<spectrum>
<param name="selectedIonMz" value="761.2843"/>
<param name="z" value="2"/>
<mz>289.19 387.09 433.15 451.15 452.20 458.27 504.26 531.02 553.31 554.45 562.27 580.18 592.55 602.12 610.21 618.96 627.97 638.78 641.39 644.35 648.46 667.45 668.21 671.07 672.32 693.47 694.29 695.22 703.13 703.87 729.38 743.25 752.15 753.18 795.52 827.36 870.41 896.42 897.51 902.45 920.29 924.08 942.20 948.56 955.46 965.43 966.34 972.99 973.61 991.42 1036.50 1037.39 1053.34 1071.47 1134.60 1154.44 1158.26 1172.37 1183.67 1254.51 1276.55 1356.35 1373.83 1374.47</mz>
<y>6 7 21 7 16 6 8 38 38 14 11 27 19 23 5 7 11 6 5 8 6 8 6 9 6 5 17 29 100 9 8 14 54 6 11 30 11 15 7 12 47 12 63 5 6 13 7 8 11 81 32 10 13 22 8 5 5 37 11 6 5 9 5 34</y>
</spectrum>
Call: VSYTEDGPAAS[Phospho]SEE (favoured) / VSYTEDGPAASS[Phospho]EE (outside chance)
The fragments leave the site open.
Observed mass: 1520.554 Da
Explained peaks under the best match:
433.15  y4-H3PO4 or b4-H2O
451.15  b4
504.26  y5-H3PO4
531.02  y4
562.27  b5-H2O
580.18  b5
602.12  y5
695.22  b6
729.38  y8-H3PO4
752.15  p-H2O++
827.36  y8
920.29  b9
942.20  y9
991.42  b10
1053.34  y10-H2O
1071.47  y10
1154.44  y11-H2O
1158.26  b11
1172.37  y11
1276.55  b13-H3PO4
1356.35  b13-H2O
1374.47  b13

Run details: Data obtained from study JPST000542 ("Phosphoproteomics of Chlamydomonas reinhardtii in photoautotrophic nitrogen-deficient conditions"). Cleavage enzyme: trypsin. Instrument | LTQ Orbitrap. MS2 resolution: low (0.5 m/z tolerance).